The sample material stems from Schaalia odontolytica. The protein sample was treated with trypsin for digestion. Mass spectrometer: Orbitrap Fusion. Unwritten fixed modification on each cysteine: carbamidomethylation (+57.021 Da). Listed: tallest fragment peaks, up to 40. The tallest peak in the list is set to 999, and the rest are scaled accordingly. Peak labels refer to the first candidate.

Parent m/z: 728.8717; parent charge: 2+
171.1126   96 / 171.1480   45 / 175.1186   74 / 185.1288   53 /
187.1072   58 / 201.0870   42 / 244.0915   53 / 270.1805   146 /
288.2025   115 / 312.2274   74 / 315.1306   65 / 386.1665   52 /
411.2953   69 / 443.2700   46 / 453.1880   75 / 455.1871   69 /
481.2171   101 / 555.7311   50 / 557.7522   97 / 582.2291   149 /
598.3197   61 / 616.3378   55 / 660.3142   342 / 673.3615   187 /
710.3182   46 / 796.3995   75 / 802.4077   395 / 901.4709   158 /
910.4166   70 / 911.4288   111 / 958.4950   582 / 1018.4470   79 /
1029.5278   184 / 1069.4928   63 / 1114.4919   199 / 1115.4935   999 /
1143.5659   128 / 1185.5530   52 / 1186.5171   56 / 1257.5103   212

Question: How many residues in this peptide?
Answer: Its length is 15 residues.

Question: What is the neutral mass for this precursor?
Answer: 1455.729 Da, from (m/z − 1.00728) × 2.

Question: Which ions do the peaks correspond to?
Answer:
  175.1186 y1+
  185.1288 b2+
  244.0915 int. EGG
  270.1805 int. VVA
  315.1306 int. AEN
  386.1665 int. AENA
  598.3197 y6-H2O+
  616.3378 y6+
  673.3615 y7+
  802.4077 y8+
  901.4709 y9+
  958.4950 y10+
  1029.5278 y11+
  1143.5659 y12+

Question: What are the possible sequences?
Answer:
- IAENAGVEGGVVADR [99%]

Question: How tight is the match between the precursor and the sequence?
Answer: Computed m/z 728.8732, giving -2.0 ppm error.

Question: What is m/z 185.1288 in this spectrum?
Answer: At m/z 185.1288: b2+, corresponding to the first 2 residues (IA), charge 1+.